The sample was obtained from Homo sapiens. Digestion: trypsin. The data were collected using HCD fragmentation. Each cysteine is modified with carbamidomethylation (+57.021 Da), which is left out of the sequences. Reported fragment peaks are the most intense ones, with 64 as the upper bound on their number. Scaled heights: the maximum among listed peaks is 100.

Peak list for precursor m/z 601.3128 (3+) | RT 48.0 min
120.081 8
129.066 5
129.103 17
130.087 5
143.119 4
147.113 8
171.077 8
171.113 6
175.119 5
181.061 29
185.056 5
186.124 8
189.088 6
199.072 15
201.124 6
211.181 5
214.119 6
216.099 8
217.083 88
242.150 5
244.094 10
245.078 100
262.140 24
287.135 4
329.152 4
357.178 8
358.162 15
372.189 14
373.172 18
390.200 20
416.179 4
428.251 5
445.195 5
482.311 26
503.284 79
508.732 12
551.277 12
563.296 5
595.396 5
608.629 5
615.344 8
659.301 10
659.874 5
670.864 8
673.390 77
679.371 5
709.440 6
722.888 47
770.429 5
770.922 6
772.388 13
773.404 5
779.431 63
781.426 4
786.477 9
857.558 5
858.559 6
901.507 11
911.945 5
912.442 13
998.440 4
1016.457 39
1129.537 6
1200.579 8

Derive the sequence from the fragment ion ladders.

Precursor m/z 601.3128 at 3+ works out to 1800.917 Da neutral mass.

y-ion ladder, read starting at the C-terminus, from H2O plus a proton (19.018):
y1 147.113: +128.095 = K
y2 262.140: +115.027 = D
y3 390.200: +128.060 = Q
y4 503.284: +113.084 = L/I
y6 673.390: +170.106 = a gap that fits A + V, or G + L/I (order open)
y7 786.477: +113.087 = L/I
y8 901.507: +115.030 = D
What is left from the last y ion to MH+: 900.42 = a gap that this step does not resolve

b series | from N-terminus | start H+ (1.007):
b2 245.078: +244.071 = a gap that fits D + E, or M(+15.99) + P (order open)
b3 358.162: +113.084 = L/I
b4 445.195: +87.033 = S
b(n) 1016.457: +571.262 = a gap that this step does not resolve
b(n) 1129.537: +113.080 = L/I
b(n) 1200.579: +71.042 = A

b 445.195 plus y 901.507 differs from the neutral mass plus two protons by 456.23 = a gap that this step does not resolve
b 1200.579 plus y 503.284 differs from the neutral mass plus two protons by 99.07 = V

Sequence with mass gaps: [244.071 Da]LS[456.23 Da]DLAVLQDK. Each L may be isoleucine.

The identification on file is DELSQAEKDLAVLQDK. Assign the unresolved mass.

- DE: calculated 244.070, observed 244.071
- QAEK: calculated 456.233, observed 456.23
Whole peptide: calculated 1800.911 Da, measured 1800.917.

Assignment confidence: 98%
Annotated peaks: b2+ at 245.08; a2+ at 217.08; y4+ at 503.28; y6+ at 673.39; y14++ at 779.43; y13++ at 722.89; b9+ at 1016.46; y2+ at 262.14; y3+ at 390.20; y3-NH3+ at 373.17; y1-H2O+ at 129.10; b3+ at 358.16; y3-H2O+ at 372.19; b9++ at 508.73; y8+ at 901.51; int. QD at 244.09; y7+ at 786.48; int. SQ at 216.10; y12-NH3++ at 670.86; y11++ at 615.34; y1+ at 147.11; b11+ at 1200.58; int. LQD at 357.18; y14-NH3++ at 770.92; b10+ at 1129.54; int. LS at 201.12; int. AV at 171.11; y14-H2O++ at 770.43; int. LQ at 242.15; b4+ at 445.20; y12++ at 679.37; y1-NH3+ at 130.09; int. KDLA at 428.25; int. AV-CO at 143.12; int. SQA at 287.14; b9-H2O+ at 998.44; int. SQAE at 416.18